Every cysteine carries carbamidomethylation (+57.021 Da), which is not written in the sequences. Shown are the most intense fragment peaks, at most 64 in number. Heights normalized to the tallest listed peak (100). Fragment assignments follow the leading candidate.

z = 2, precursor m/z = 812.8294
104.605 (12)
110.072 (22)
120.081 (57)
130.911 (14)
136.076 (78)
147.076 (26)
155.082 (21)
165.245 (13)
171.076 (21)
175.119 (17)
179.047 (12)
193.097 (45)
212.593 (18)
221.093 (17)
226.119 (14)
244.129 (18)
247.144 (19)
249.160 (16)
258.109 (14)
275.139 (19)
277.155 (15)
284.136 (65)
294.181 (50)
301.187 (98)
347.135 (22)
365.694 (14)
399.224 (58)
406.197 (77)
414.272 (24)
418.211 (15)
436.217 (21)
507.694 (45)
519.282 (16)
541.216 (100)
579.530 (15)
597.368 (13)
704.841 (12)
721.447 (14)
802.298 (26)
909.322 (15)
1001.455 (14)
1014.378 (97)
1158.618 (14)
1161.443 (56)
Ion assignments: 110.072 (Imm-H), 120.081 (Imm-F), 136.076 (Imm-Y), 147.076 (y1), 193.097 (a2), 221.093 (b2), 226.119 (int(SGV-H2O)), 244.129 (int(SGV)), 247.144 (int(VF)), 284.136 (y2), 347.135 (b4-H2O), 507.694 (y8^2), 541.216 (y4), 802.298 (y6), 1014.378 (y8), 1161.443 (y9)
Putative IDs: {"GYSGVFPDCTPCHQ": "99%"}
Modified residues: only the fixed ones; Formula: C69H97N19O23S2; Monoisotopic mass: 1623.6446 Da; Mass error: -0.2 ppm; Bond coverage: 7 of 13; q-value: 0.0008; Protein: Laminin subunit beta-1 (LAMB1, P07942); Residues: 1168-1181; Organism: Homo sapiens; Measured neutral mass: 1623.644 Da; Termini: one end was not made by the enzyme

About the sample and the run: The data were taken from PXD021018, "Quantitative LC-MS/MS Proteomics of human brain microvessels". Sample from Homo sapiens. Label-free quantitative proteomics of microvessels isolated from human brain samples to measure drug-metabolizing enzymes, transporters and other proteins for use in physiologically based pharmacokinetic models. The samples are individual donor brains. The sample: material: brain microvessels; extract: tryptic peptides (FASP). The proteins were cleaved with trypsin. The instrument was Q Exactive HF, and the fragmentation method was HCD.